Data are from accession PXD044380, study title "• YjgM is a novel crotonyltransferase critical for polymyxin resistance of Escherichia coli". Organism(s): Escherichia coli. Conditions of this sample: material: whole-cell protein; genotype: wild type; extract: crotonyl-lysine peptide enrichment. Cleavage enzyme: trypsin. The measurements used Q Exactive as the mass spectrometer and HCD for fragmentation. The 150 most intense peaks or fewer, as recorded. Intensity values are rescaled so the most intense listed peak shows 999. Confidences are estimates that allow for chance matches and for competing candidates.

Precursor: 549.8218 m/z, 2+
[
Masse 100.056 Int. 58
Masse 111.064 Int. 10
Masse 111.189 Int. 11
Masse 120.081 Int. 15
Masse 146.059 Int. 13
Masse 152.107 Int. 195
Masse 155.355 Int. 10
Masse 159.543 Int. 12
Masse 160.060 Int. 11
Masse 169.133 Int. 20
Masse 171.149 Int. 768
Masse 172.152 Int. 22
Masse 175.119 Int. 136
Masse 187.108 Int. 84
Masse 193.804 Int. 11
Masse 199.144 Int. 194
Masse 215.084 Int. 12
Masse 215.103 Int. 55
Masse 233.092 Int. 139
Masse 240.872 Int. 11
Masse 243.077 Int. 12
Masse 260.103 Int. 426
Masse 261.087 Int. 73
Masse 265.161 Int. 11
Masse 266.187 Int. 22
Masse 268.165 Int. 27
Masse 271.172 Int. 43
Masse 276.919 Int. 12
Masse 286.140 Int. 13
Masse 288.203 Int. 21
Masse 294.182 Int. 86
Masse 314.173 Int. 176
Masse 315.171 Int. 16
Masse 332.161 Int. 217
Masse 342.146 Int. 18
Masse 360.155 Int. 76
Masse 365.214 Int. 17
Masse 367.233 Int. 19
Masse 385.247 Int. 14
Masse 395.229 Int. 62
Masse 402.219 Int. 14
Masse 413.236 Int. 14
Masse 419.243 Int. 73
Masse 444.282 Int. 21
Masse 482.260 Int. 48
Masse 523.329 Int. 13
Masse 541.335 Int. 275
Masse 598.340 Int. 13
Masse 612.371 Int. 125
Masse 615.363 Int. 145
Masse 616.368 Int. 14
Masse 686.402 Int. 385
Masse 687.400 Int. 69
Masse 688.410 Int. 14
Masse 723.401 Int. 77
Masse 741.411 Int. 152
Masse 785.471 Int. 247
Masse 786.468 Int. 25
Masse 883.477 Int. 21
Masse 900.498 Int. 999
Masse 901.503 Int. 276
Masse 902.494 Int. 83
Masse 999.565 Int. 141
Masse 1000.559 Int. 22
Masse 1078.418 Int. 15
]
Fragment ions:
* 171.149 = a_2
* 172.152 = a_2 M+1
* 175.119 = y_1
* 187.108 = int(VD-CO)
* 199.144 = b_2
* 215.103 = int(VD)
* 268.165 = int(AK(+68.03))
* 286.140 = int(DVA)
* 288.203 = y_2
* 314.173 = b_3
* 367.233 = int(VAK(+68.03))
* 385.247 = a_4
* 395.229 = b_4-H2O
* 402.219 = y_3-NH3
* 413.236 = b_4
* 419.243 = y_3
* 482.260 = int(DVAK(+68.03))
* 598.340 = y_4-NH3
* 615.363 = y_4
* 616.368 = y_4 M+1
* 686.402 = y_5
* 687.400 = y_5 M+1
* 785.471 = y_6
* 786.468 = y_6 M+1
* 883.477 = y_7-NH3
* 900.498 = y_7
* 901.503 = y_7 M+1
* 999.565 = y_8
Hits:
1. VVDVAK(+68.03)MIR (prob. 90%)
PTMs: crotonylation on K6
Molecular formula: C49H87N13O13S
Precursor error: +2.1 ppm
Matched intensity: 63%
Bond coverage: 8 of 8
Protein's organism: Escherichia coli
Precursor neutral mass: 1097.629 Da
Order not fixed by the main ion series: none